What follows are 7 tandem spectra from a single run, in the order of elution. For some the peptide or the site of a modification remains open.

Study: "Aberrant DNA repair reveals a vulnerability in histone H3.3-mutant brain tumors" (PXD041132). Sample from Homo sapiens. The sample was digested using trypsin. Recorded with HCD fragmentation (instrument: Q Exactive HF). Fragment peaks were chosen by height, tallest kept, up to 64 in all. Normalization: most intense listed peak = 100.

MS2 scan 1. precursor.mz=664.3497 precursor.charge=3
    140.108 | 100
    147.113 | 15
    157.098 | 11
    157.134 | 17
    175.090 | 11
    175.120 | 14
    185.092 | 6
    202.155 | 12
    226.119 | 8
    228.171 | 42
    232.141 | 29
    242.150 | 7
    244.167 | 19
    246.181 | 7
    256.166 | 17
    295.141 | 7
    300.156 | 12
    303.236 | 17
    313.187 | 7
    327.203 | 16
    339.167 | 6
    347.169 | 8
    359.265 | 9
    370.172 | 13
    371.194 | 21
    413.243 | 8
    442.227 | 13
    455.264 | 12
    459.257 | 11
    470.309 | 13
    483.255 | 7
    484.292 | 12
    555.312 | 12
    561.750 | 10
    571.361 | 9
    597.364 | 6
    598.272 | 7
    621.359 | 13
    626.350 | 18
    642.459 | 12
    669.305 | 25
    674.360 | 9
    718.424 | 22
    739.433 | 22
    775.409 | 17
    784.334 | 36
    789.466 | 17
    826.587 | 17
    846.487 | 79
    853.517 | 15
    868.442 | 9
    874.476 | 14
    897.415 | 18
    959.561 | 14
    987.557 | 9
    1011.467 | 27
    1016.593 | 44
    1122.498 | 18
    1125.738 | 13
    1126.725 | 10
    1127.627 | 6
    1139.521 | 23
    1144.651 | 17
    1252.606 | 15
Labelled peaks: [(175.12, "y(1) +R"), (232.14, "y(2) +G"), (347.17, "y(3) +D"), (598.27, "y(5) +NH"), (669.31, "y(6) +A"), (784.33, "y(7) +D"), (897.42, "y(8) +L"), (1011.47, "y(9) +N"), (1139.52, "y(10) +Q"), (1252.61, "y(11) +I"), (775.41, "y(13)²⁺ +K(prop)L"), (868.44, "y(15)²⁺ +AD"), (256.17, "b(2) +K(prop)A"), (327.20, "b(3) +A"), (442.23, "b(4) +D"), (626.35, "b(5) +K(prop)"), (739.43, "b(6) +L"), (1122.50, "y(10)-NH3"), (561.75, "y(10)-NH3²⁺"), (157.13, "a(1)"), (228.17, "a(2)"), (300.16, "internal LDA"), (371.19, "internal ADK(prop)"), (413.24, "internal DK(prop)L")]
Peptide call: K(prop)AADK(prop)LIQNLDANHDGR
How sure: high
Molecular formula: C84H139N27O29; Share of listed intensity explained: 41%

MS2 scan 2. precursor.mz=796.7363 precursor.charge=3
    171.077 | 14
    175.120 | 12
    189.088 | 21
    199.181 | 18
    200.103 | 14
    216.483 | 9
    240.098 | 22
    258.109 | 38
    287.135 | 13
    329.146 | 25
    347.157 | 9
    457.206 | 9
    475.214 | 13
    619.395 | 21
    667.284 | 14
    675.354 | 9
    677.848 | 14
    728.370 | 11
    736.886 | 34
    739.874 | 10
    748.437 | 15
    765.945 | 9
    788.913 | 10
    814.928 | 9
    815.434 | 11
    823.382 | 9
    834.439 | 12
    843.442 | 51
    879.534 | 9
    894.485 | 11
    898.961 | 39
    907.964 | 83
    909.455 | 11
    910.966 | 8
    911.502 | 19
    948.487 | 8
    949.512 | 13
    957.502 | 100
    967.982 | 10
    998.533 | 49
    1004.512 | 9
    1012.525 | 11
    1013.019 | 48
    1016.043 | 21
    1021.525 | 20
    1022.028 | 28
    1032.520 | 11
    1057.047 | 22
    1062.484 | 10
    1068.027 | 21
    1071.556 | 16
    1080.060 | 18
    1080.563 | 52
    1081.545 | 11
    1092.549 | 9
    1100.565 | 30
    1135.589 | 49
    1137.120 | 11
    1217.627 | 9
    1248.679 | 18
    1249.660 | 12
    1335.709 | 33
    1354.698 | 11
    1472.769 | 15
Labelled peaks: [(619.40, "y(4)"), (748.44, "y(5) +E"), (911.50, "y(6) +Y"), (998.53, "y(7) +S"), (1135.59, "y(8) +H"), (1248.68, "y(9) +L"), (1335.71, "y(10) +S"), (1472.77, "y(11) +H"), (736.89, "y(11)²⁺"), (814.93, "y(13)²⁺ +GV"), (843.44, "y(14)²⁺ +G"), (907.96, "y(15)²⁺ +E"), (957.50, "y(16)²⁺ +V"), (1021.53, "y(17)²⁺ +Q"), (1057.05, "y(18)²⁺ +A"), (1100.57, "y(19)²⁺ +S"), (189.09, "b(2) +TS"), (347.16, "b(4) +SA"), (475.21, "b(5) +Q"), (728.37, "y(11)-NH3²⁺"), (834.44, "y(14)-H2O²⁺"), (898.96, "y(15)-H2O²⁺"), (948.49, "y(16)-H2O²⁺"), (1012.53, "y(17)-H2O²⁺"), (1013.02, "y(17)-NH3²⁺"), (171.08, "b(2)-H2O"), (258.11, "b(3)-H2O"), (329.15, "b(4)-H2O"), (457.21, "b(5)-H2O"), (200.10, "internal AQ"), (287.14, "internal SAQ"), (815.43, "y(13)²⁺ 13C"), (1022.03, "y(17)²⁺ 13C")]
Peptide call: TSSAQVEGGVHSLHSYEK(prop)RLF
How sure: high
Molecular formula: C105H162N30O34; Share of listed intensity explained: 68%

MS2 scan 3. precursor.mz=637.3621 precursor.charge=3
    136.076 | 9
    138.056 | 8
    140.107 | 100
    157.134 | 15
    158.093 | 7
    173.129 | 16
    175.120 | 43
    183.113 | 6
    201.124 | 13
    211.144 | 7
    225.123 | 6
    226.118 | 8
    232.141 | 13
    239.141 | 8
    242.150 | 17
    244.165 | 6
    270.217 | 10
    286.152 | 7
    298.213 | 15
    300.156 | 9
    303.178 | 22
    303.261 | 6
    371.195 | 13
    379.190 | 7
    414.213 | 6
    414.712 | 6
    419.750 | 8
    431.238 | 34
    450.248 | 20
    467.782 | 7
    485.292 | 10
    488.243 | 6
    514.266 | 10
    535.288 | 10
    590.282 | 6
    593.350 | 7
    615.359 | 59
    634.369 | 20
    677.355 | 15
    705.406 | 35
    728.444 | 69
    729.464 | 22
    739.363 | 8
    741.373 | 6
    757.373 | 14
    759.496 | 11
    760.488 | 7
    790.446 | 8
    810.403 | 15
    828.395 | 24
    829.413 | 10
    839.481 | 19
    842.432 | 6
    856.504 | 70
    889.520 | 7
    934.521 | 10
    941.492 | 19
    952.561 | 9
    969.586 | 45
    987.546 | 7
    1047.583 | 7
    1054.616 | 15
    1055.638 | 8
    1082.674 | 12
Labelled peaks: [(175.12, "y(1) +R"), (303.18, "y(2) +Q"), (431.24, "y(3) +Q"), (615.36, "y(4) +K(prop)"), (728.44, "y(5) +L"), (856.50, "y(6) +Q"), (969.59, "y(7) +L"), (485.29, "y(7)²⁺"), (1082.67, "y(8) +I"), (201.12, "b(2) +VT"), (757.37, "b(6)"), (379.19, "b(6)²⁺"), (414.71, "b(7)²⁺ +A"), (941.49, "b(8) +I"), (158.09, "y(1)-NH3"), (286.15, "y(2)-NH3"), (414.21, "y(3)-NH3"), (839.48, "y(6)-NH3"), (952.56, "y(7)-NH3"), (183.11, "b(2)-H2O"), (739.36, "b(6)-H2O"), (810.40, "b(7)-H2O"), (173.13, "a(2)"), (242.15, "internal LQ"), (270.22, "internal LK(prop)-CO"), (298.21, "internal LK(prop)"), (300.16, "internal DK(prop)"), (371.20, "internal DK(prop)A")]
Peptide call: VTEQDK(prop)AILQLK(prop)QQR
How sure: high
Molecular formula: C83H144N24O27; Share of listed intensity explained: 55%

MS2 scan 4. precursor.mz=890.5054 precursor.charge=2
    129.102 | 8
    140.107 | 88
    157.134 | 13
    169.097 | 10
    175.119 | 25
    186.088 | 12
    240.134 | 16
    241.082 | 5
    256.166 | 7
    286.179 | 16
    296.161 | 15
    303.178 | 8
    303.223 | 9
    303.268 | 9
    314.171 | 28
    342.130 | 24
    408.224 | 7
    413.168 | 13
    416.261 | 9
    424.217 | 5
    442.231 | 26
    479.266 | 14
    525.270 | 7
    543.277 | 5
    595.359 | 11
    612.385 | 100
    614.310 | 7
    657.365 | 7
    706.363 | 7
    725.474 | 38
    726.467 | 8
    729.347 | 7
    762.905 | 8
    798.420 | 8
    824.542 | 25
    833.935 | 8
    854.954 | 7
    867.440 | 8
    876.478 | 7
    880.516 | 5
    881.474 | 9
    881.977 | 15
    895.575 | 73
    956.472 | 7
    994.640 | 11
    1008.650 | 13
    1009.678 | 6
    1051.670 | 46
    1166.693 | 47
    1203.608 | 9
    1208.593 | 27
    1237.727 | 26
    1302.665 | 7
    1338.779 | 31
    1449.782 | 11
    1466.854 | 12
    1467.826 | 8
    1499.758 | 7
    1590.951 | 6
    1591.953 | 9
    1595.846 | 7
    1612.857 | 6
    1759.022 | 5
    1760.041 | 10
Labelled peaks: [(175.12, "y(1) +R"), (303.18, "y(2) +Q"), (416.26, "y(3) +L"), (612.39, "y(5) +PV"), (725.47, "y(6) +I"), (824.54, "y(7) +V"), (895.58, "y(8) +A"), (994.64, "y(9) +V"), (1051.67, "y(10) +G"), (1166.69, "y(11) +D"), (1237.73, "y(12) +A"), (1338.78, "y(13) +T"), (1466.85, "y(14) +Q"), (314.17, "b(2) +K(prop)E"), (442.23, "b(3) +Q"), (543.28, "b(4) +T"), (614.31, "b(5) +A"), (729.35, "b(6) +D"), (956.47, "b(9) +GVA"), (595.36, "y(5)-NH3"), (296.16, "b(2)-H2O"), (424.22, "b(3)-H2O"), (525.27, "b(4)-H2O"), (157.13, "a(1)"), (286.18, "a(2)"), (881.98, "precursor-NH3²⁺")]
Peptide call: K(prop)EQTADGVAVIPVLQR
How sure: moderate
Lower-ranked matches: (prop)-KEQTADGVAVIPVLQR [very low]
The peaks do not settle the modification site.

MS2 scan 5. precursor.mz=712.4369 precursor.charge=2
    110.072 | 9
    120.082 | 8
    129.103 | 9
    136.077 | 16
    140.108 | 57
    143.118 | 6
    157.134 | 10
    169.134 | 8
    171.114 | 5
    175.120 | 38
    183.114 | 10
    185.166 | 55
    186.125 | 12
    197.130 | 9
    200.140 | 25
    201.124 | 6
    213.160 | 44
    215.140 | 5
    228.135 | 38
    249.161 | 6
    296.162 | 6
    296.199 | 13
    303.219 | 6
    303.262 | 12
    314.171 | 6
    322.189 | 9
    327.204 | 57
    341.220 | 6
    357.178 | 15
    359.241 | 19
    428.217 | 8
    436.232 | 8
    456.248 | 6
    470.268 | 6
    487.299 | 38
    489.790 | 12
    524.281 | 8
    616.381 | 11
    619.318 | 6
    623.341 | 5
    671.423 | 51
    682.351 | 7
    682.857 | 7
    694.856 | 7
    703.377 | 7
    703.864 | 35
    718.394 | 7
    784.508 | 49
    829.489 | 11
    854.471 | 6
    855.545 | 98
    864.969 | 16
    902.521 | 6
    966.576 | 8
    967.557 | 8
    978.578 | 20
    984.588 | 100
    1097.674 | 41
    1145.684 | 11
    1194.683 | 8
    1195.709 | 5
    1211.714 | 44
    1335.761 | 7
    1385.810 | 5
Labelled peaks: [(175.12, "y(1) +R"), (359.24, "y(2) +K(prop)"), (487.30, "y(3) +Q"), (671.42, "y(4) +K(prop)"), (784.51, "y(5) +L"), (855.55, "y(6) +A"), (984.59, "y(7) +E"), (1097.67, "y(8) +L"), (1211.71, "y(9) +N"), (213.16, "b(2) +VL"), (327.20, "b(3) +N"), (966.58, "y(7)-H2O"), (967.56, "y(7)-NH3"), (1194.68, "y(9)-NH3"), (623.34, "b(6)-NH3"), (616.38, "b(10)-H2O²⁺"), (185.17, "a(2)"), (200.14, "internal LN-CO"), (228.14, "internal LN"), (296.16, "internal LEA-H2O"), (314.17, "internal LEA"), (341.22, "internal LNL"), (357.18, "internal NLE"), (428.22, "internal NLEA")]
Peptide call: VLNLEALK(prop)QK(prop)R
How sure: high
Molecular formula: C64H114N18O18; Share of listed intensity explained: 65%

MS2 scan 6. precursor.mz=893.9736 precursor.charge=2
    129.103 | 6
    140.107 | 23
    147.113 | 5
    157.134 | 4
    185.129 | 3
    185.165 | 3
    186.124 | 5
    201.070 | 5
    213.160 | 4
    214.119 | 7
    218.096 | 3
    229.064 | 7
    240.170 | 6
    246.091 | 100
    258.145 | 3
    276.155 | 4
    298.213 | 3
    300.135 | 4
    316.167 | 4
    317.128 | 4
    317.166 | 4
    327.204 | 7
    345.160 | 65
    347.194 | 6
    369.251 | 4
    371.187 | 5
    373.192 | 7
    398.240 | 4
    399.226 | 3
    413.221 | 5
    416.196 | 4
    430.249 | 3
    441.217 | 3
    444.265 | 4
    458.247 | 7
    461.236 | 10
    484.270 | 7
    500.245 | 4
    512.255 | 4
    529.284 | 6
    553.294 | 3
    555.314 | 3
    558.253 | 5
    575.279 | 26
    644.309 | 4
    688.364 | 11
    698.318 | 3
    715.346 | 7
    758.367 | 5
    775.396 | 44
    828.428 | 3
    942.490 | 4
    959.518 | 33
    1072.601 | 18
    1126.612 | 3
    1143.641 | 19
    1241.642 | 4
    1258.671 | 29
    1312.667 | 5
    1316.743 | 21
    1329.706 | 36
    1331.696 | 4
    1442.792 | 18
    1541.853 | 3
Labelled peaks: [(147.11, "y(1) +K"), (276.16, "y(2) +E"), (347.19, "y(3) +A"), (461.24, "y(4) +N"), (575.28, "y(5) +N"), (688.36, "y(6) +I"), (775.40, "y(7) +S"), (959.52, "y(8) +K(prop)"), (1072.60, "y(9) +L"), (1143.64, "y(10) +A"), (1258.67, "y(11) +D"), (1329.71, "y(12) +A"), (1442.79, "y(13) +L"), (1541.85, "y(14) +V"), (246.09, "b(2) +MN"), (345.16, "b(3) +V"), (458.25, "b(4) +L"), (529.28, "b(5) +A"), (644.31, "b(6) +D"), (715.35, "b(7) +A"), (828.43, "b(8) +L"), (129.10, "y(1)-H2O"), (258.15, "y(2)-H2O"), (558.25, "y(5)-NH3"), (758.37, "y(7)-NH3"), (942.49, "y(8)-NH3"), (1126.61, "y(10)-NH3"), (1241.64, "y(11)-NH3"), (1312.67, "y(12)-NH3"), (229.06, "b(2)-NH3"), (441.22, "b(4)-NH3"), (512.26, "b(5)-NH3"), (698.32, "b(7)-NH3"), (218.10, "a(2)"), (317.17, "a(3)"), (430.25, "a(4)"), (157.13, "internal LA-CO"), (185.13, "internal LA"), (185.17, "internal VL-CO"), (186.12, "internal NV-CO"), (213.16, "internal VL"), (214.12, "internal NV"), (298.21, "internal LK(prop)"), (327.20, "internal NVL"), (369.25, "internal ALK(prop)"), (398.24, "internal NVLA"), (399.23, "internal VLAD")]
Peptide call: MNVLADALK(prop)SINNAEK
How sure: high
Molecular formula: C76H131N21O26S; Share of listed intensity explained: 83%

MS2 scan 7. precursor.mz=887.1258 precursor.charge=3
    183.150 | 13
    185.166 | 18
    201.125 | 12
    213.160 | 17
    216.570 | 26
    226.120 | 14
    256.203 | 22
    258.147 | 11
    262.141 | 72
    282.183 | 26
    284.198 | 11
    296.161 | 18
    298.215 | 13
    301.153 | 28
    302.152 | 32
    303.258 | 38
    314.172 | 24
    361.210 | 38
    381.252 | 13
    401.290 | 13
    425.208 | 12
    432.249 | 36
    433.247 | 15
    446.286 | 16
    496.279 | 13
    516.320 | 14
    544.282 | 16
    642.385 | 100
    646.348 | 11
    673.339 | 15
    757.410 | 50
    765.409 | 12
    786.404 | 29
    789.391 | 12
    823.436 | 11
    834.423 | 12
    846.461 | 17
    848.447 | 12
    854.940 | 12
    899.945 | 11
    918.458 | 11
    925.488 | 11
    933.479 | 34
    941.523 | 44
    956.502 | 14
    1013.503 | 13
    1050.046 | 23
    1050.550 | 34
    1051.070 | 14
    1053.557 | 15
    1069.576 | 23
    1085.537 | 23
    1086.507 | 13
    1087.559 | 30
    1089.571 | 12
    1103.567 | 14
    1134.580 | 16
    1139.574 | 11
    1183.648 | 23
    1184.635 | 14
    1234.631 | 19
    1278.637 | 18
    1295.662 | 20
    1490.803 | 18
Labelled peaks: [(262.14, "y(2) +DK"), (361.21, "y(3) +V"), (432.25, "y(4) +A"), (642.39, "y(6) +PL"), (757.41, "y(7) +D"), (941.52, "y(8) +K(prop)"), (1069.58, "y(9) +Q"), (1183.65, "y(10) +N"), (213.16, "b(2) +VL"), (786.40, "b(6)"), (933.48, "b(7) +F"), (1087.56, "b(9) +PG"), (544.28, "b(9)²⁺"), (1234.63, "b(10) +F"), (1295.66, "y(11)-NH3"), (854.94, "y(15)-H2O²⁺"), (1013.50, "b(8)-NH3"), (185.17, "a(2)"), (282.18, "internal PLA"), (284.20, "internal LAV"), (296.16, "internal EK(prop)-H2O"), (302.15, "internal FPG"), (314.17, "internal EK(prop)"), (381.25, "internal PLAV"), (496.28, "internal PLAVD")]
Peptide call: VLMEK(prop)EFPGFLENQK(prop)DPLAVDK
How sure: high
Molecular formula: C122H191N27O37S; Share of listed intensity explained: 54%